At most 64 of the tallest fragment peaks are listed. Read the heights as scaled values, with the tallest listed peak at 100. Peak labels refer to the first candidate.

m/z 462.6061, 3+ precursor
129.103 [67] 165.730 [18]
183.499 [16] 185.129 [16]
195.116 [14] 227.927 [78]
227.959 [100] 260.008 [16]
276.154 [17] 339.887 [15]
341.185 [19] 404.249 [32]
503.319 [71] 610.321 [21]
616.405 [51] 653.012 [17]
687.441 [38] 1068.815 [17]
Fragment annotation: y2 276.154, y3 404.249, y4 503.319, y5 616.405, y6 687.441, y1-18 129.103, b5-18 610.321, b6-18^2 341.185
Suggested sequence: EKLEQAAIVKEK, 0.90
Mass error: +2.8 ppm
Share of listed intensity explained: 51%
Measured neutral mass: 1384.796 Da
Residues whose order the peaks leave open: E1-A6, E11-K12

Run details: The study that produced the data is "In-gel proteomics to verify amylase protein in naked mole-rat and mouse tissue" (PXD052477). Species listed for the study: Mus musculus and Heterocephalus glaber. The study asks how naked mole-rat hearts handle glycogen under anoxia and whether amylase protein is present in naked mole-rat and mouse organs. Heart, liver and brain homogenates from both species were separated by SDS-PAGE, and bands in the expected amylase size ranges were excised and analysed by proteomics to verify amylase. The sample: extract: in-gel tryptic digest. The digestion used trypsin. MS/MS on Orbitrap Exploris 480, fragmentation by HCD.